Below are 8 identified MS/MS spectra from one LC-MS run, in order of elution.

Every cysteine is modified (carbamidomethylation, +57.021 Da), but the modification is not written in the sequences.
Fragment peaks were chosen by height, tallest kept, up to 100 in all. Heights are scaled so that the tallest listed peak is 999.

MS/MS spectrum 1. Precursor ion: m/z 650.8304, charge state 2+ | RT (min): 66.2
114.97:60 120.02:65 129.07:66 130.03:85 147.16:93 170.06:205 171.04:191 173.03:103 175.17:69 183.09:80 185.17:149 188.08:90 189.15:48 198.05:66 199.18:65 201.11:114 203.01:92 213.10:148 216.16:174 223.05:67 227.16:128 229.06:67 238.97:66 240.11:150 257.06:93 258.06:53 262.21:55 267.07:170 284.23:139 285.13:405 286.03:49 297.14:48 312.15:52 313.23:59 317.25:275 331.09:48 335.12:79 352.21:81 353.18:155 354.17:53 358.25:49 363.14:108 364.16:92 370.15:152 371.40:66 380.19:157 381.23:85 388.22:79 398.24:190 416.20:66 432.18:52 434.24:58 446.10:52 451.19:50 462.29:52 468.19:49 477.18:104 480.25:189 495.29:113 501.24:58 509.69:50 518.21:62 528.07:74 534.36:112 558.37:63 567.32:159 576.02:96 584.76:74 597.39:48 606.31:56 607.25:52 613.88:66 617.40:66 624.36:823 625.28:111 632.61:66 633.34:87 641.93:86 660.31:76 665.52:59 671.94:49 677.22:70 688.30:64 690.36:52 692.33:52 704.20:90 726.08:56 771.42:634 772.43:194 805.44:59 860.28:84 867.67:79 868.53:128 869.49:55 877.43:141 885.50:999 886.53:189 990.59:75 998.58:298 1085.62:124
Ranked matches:
- GGTSLNFGSYGLK, firm, 99%
Peaks accounted for:
y8: 885.50
y6: 624.36
y7: 771.42
b4-H2O: 285.13
y9: 998.58
y3: 317.25
y7+i: 772.43
b5-H2O: 398.24
y8+i: 886.53
y4: 480.25
b3: 216.16
y5: 567.32
y10: 1085.62
y6+i: 625.28
y1: 147.16
a3: 188.08
parent-H2O^2: 641.93
a5: 388.22
b7-NH3: 660.31
b5: 416.20
b3-H2O: 198.05
immonium F: 120.02
y6-H2O: 606.31
y4-H2O: 462.29

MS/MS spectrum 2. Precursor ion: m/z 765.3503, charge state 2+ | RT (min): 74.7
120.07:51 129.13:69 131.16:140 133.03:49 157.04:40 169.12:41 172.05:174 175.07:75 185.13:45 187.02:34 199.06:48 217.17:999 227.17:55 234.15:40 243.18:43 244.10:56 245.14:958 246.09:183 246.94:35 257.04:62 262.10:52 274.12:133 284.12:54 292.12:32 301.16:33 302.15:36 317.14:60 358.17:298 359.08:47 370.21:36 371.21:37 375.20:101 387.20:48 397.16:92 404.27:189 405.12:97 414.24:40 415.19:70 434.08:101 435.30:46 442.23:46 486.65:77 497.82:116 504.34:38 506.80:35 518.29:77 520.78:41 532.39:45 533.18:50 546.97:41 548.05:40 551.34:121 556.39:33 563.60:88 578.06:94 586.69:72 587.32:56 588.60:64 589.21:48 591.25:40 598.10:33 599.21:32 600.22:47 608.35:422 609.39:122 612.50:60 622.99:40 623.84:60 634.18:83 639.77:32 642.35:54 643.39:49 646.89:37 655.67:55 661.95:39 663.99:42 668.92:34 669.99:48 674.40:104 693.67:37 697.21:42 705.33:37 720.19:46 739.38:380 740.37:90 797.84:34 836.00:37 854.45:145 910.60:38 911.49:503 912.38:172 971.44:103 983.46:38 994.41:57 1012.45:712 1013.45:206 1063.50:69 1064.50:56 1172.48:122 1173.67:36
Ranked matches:
- MLLCTGDMGFSAAR, firm, 99%
Peaks accounted for:
a2: 217.17
b2: 245.14
y10: 1012.45
y9: 911.49
y6: 608.35
y7: 739.38
b3: 358.17
y10+i: 1013.45
y4: 404.27
y9+i: 912.38
y8: 854.45
y6+i: 609.39
y11: 1172.48
y5: 551.34
y10-H2O^2: 497.82
y7+i: 740.37
b4: 518.29
y1: 175.07
y3: 317.14
y10-H2O: 994.41
b2-H2O: 227.17
immonium F: 120.07
y4-NH3: 387.20
b3+i: 359.08
y11+i: 1173.67

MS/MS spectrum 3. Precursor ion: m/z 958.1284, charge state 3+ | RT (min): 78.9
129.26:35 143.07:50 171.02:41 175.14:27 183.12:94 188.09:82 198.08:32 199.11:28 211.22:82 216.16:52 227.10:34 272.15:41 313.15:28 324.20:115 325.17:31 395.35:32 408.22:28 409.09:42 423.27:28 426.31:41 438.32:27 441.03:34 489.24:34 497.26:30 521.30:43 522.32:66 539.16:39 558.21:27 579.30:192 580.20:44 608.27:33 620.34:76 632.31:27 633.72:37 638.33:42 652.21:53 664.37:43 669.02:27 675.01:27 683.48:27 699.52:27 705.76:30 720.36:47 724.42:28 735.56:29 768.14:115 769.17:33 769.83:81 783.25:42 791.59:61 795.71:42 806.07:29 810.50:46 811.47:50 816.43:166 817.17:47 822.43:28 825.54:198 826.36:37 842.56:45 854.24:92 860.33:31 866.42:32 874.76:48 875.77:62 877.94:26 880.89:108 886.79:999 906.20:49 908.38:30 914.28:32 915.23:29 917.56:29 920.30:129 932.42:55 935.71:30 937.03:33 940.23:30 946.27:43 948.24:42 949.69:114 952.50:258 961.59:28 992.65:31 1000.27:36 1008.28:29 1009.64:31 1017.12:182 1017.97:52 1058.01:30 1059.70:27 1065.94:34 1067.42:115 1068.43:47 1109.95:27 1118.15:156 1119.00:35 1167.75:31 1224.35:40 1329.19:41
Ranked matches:
- NTPILVTTHMDDRGNGIEITDFCPR, firm, 99%
Peaks accounted for:
y23^3: 886.79
parent-H2O^3: 952.50
y14^2: 825.54
y4: 579.30
y17^2: 1017.12
y14-H2O^2 or y21^3: 816.43
y19^2: 1118.15
y24^3: 920.30
y13^2: 768.14
y18^2: 1067.42
a9: 949.69
y22^3: 854.24
a2: 188.09
b6-H2O: 620.34
b2: 216.16
y4+i: 580.20
b5-H2O: 521.30
b6: 638.33
b4: 426.31
y23^2: 1329.19
y2: 272.15
b2-H2O: 198.08
y7: 908.38
b8-H2O: 822.43
b4-H2O: 408.22
b3: 313.15
y1: 175.14

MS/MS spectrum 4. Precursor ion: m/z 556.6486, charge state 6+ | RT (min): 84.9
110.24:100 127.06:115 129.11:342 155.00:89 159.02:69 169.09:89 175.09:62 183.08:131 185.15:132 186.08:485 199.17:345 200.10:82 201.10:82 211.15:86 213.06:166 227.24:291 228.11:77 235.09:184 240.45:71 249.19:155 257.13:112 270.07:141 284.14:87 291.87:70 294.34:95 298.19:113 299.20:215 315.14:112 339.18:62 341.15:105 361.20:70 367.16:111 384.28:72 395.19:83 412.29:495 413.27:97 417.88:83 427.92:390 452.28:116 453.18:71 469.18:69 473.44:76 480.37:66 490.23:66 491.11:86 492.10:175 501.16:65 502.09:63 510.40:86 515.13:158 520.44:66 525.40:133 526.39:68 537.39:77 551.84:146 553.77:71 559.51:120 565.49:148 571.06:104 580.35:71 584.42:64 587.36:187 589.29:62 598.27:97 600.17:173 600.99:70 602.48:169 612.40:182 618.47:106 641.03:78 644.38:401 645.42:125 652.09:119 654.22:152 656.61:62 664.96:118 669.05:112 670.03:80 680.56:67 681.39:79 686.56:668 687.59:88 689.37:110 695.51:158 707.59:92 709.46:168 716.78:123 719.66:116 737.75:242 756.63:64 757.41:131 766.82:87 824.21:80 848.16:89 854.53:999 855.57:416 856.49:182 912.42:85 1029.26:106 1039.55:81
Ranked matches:
- LLANIGPDAGQEVPHLHVHILAGKPLGPMLAR, firm, 99%
Peaks accounted for:
y8: 854.53
y19^3: 686.56
b4: 412.29
y6: 644.38
y8^2: 427.92
a2: 199.17
b2: 227.24
y5: 587.36
y12^2: 612.40
b5: 525.40
y7: 757.41
y6+i: 645.42
b3: 298.19
y13^2: 669.05
y19^2: 1029.26
immonium H: 110.24
b4+i: 413.27
y5^2: 294.34
y10: 1039.55
a4: 384.28
y10^2: 520.44
y4: 490.23
y1: 175.09

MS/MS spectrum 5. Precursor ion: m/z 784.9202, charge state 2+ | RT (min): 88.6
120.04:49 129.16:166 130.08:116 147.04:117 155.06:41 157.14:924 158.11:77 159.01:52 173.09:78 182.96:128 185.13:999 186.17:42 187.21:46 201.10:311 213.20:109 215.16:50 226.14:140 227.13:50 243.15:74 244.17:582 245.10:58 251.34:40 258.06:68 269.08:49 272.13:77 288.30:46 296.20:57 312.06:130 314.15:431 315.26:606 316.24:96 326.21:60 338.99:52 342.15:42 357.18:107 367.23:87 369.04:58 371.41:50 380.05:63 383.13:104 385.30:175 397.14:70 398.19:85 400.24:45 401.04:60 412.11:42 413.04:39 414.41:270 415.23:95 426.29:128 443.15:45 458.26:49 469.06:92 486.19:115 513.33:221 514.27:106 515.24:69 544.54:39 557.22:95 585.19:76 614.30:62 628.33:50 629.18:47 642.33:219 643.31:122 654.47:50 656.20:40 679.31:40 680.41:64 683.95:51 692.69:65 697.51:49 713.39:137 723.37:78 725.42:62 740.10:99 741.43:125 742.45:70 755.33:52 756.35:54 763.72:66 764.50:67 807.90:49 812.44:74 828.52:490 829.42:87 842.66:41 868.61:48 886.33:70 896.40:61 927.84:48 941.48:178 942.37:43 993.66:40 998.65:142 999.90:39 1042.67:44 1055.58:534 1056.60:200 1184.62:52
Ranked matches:
- ALEAEGAVWEVVAPK, firm, 99%
Peaks accounted for:
b2: 185.13
a2: 157.14
y3: 315.26
y2: 244.17
y10: 1055.58
y7: 828.52
b3: 314.15
y4: 414.41
y5: 513.33
b7 or y6: 642.33
b4: 385.30
y1-H2O: 129.16
y9: 998.65
y2-H2O: 226.14
a8: 713.39
b8: 741.43
y1: 147.04
a5: 486.19
a4: 357.18
b5: 514.27
y4+i: 415.23
y7+i: 829.42
b4-H2O: 367.23
b8-H2O: 723.37
b8+i: 742.45
a7: 614.30
b3-H2O: 296.20
y11: 1184.62

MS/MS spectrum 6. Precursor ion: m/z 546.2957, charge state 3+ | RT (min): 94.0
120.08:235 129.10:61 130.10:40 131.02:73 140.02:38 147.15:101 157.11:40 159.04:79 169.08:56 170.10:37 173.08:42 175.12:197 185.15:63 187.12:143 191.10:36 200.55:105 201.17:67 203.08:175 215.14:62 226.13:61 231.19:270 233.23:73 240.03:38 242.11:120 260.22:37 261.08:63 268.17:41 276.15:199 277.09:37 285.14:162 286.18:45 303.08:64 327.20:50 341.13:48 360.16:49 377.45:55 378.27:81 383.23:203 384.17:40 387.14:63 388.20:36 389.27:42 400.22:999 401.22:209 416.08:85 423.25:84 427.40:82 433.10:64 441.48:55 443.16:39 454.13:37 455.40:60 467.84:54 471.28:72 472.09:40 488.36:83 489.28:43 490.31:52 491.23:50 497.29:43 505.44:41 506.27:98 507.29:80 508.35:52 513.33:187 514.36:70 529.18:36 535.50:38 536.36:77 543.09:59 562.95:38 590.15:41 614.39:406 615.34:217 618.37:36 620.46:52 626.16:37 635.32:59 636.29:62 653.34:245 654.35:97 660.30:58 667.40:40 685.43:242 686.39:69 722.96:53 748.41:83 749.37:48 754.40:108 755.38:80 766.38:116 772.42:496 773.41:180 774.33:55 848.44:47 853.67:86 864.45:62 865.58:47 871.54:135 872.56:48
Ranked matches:
- TEFQFLVSATLPQR, firm, 99%
Peaks accounted for:
y3: 400.22
y7: 772.42
y5: 614.39
b2: 231.19
b5: 653.34
y6: 685.43
immonium F: 120.08
y5+i: 615.34
y3+i: 401.22
y3-NH3: 383.23
y1: 175.12
y4: 513.33
y7+i: 773.41
a2: 203.08
y2-H2O: 285.14
y8: 871.54
b6: 766.38
b4: 506.27
b5+i: 654.35
b6-H2O: 748.41
y8-H2O^2: 427.40
y4+i: 514.36
y6+i: 686.39
b5-NH3: 636.29
b5-H2O: 635.32
b3-H2O: 360.16
y8+i: 872.56
y3-NH3+i: 384.17

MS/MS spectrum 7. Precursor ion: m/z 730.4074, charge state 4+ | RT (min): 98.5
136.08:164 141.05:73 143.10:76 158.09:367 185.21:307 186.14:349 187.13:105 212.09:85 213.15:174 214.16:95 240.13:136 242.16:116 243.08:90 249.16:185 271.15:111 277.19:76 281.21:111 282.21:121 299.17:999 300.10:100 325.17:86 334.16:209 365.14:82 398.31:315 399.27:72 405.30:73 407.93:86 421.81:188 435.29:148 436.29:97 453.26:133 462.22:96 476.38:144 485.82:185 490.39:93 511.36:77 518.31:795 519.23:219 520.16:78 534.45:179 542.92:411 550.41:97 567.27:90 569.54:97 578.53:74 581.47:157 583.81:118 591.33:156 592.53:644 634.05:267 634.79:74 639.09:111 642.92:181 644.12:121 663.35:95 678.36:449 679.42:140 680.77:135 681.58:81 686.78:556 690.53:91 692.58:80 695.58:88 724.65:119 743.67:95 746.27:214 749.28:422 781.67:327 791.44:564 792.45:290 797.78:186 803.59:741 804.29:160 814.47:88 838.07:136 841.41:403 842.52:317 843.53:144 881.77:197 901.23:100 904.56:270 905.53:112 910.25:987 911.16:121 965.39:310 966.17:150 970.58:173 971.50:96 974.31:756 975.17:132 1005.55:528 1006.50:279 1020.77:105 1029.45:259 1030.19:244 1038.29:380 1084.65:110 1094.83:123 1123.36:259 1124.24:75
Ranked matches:
- NALVIYGLQQGSLATLDKNQKLDLFR, firm, 99%
Peaks accounted for:
b3: 299.17
y16^2: 910.25
y17^2: 974.31
y21^3: 803.59
y6: 791.44
y20^3: 749.28
y22^3: 841.41
y18^2: 1038.29
a2: 158.09
b2: 186.14
y13^2: 781.67
b4: 398.31
y6+i: 792.45
y20^2: 1123.36
y15^2: 881.77
immonium Y: 136.08
y3: 435.29
y14^2: 838.07
y19^2: 1094.83
b3-NH3: 282.21
b3-H2O: 281.21
y10^2: 639.09
a3: 271.15
y4: 550.41
y5: 663.35
y11^2: 695.58
y18^3: 692.58
b5: 511.36
b4+i: 399.27

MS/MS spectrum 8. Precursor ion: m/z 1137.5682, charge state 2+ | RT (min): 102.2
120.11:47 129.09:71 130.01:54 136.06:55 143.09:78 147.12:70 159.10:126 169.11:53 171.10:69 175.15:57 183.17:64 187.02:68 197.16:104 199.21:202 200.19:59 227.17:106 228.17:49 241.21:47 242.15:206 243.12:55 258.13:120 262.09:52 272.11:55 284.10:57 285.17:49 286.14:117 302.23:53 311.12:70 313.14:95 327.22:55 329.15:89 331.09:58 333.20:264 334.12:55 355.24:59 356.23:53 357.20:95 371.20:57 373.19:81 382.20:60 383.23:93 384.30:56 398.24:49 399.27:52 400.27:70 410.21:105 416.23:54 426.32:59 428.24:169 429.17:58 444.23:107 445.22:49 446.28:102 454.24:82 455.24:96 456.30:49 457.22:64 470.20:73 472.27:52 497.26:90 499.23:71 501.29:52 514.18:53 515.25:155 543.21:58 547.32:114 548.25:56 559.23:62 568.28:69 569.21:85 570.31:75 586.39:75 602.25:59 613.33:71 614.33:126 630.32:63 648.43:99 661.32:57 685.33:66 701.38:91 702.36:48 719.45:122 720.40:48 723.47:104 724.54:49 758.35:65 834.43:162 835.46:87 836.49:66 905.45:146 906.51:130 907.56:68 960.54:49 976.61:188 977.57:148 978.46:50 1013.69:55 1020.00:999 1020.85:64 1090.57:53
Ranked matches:
- AAVADWSGLQDALAADATTLGEK, firm, 99%
Peaks accounted for:
y3: 333.20
b3: 242.15
y10: 976.61
b5: 428.24
y8: 834.43
y10+i: 977.57
y9: 905.45
immonium W: 159.10
b6: 614.33
y7: 719.45
y2-H2O: 258.13
y5: 547.32
b5-H2O: 410.21
y4: 446.28
y6: 648.43
b4: 313.14
b7: 701.38
y8+i: 835.46
b2: 143.09
a6: 586.39
y1-H2O: 129.09
a5: 400.27
y1: 147.12
b8: 758.35
y6-H2O: 630.32
y7+i: 720.40

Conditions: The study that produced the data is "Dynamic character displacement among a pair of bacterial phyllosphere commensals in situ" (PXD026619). Organisms in this study: Rhizobium sp. Leaf68 and Sphingomonas sp. Leaf257. The digestion used trypsin. Precursors were fragmented using HCD; instrument: Orbitrap Fusion. Fragment tolerance: 0.5 m/z.